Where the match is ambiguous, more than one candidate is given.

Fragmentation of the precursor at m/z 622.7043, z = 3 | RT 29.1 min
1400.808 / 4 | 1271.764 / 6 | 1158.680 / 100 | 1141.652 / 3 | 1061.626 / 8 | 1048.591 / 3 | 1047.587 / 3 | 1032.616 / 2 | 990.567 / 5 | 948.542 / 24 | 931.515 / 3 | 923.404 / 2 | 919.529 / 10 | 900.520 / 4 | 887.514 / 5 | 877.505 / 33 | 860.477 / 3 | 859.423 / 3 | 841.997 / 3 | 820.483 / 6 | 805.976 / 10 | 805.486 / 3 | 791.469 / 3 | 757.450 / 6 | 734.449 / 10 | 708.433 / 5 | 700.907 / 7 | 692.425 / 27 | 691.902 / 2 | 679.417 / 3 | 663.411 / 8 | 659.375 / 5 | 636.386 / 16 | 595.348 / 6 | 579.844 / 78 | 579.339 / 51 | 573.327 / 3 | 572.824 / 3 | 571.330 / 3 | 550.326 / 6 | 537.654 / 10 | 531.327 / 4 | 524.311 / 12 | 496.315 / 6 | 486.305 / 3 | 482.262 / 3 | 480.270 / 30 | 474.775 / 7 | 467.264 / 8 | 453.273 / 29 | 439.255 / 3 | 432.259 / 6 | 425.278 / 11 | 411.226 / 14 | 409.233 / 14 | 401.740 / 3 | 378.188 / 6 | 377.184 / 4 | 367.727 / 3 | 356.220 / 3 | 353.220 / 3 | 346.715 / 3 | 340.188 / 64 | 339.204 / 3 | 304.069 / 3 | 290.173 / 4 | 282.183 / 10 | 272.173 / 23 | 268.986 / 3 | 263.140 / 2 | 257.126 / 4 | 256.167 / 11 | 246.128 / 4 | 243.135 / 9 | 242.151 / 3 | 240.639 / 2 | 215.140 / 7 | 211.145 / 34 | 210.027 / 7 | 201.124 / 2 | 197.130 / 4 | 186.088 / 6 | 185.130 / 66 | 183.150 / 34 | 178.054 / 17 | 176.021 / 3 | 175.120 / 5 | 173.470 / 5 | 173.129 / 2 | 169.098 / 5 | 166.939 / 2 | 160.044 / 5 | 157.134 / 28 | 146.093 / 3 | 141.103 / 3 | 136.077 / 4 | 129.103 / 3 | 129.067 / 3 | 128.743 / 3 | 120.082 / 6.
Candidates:
1) LAAPLEIPLAGQIVAHPR | almost certain
Modified residues: none; Elemental formula: C86H144N24O22; Calculated monoisotopic mass: 1865.0887 Da; Mass error: +1.3 ppm; Backbone bonds with an ion: 16 of 17; Specificity: one end was not made by the enzyme
Peaks accounted for: [(129.067, "internal AG"), (141.103, "internal AP-CO"), (157.134, "a2"), (169.098, "internal AP"), (175.120, "y1"), (183.150, "internal PL-CO"), (185.130, "b2"), (186.088, "internal GQ"), (211.145, "internal PL"), (215.140, "internal LE-CO"), (240.639, "y4^2+"), (242.151, "internal QI"), (243.135, "internal LE"), (256.167, "b3"), (257.126, "internal AGQ"), (272.173, "y2"), (282.183, "internal APL"), (290.173, "y5^2+"), (339.204, "internal PLAG"), (340.188, "internal PLE"), (346.715, "y6^2+"), (353.220, "b4"), (356.220, "internal LEI"), (409.233, "y3"), (411.226, "internal APLE"), (439.255, "y8^2+"), (453.273, "internal PLEI"), (467.264, "internal PLAGQ"), (474.775, "y9^2+"), (480.270, "y4"), (537.654, "y15^3+"), (550.326, "internal PLEIP"), (571.330, "y11-NH3^2+"), (579.339, "y5"), (579.844, "y11^2+"), (595.348, "b6"), (636.386, "y12^2+"), (663.411, "internal PLEIPL"), (691.902, "y13-H2O^2+"), (692.425, "y6"), (700.907, "y13^2+"), (708.433, "b7"), (757.450, "y14^2+"), (805.486, "b8"), (805.976, "y15^2+"), (820.483, "y7"), (860.477, "y8-NH3"), (877.505, "y8"), (931.515, "y9-NH3"), (948.542, "y9"), (1061.626, "y10"), (1141.652, "y11-NH3"), (1158.680, "y11"), (1271.764, "y12"), (1400.808, "y13")]

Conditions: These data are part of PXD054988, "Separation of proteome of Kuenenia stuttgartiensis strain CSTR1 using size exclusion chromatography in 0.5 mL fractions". Source species: Candidatus Kuenenia stuttgartensis. The protease used was trypsin. Tandem mass spectra were obtained on Orbitrap Fusion by means of HCD fragmentation.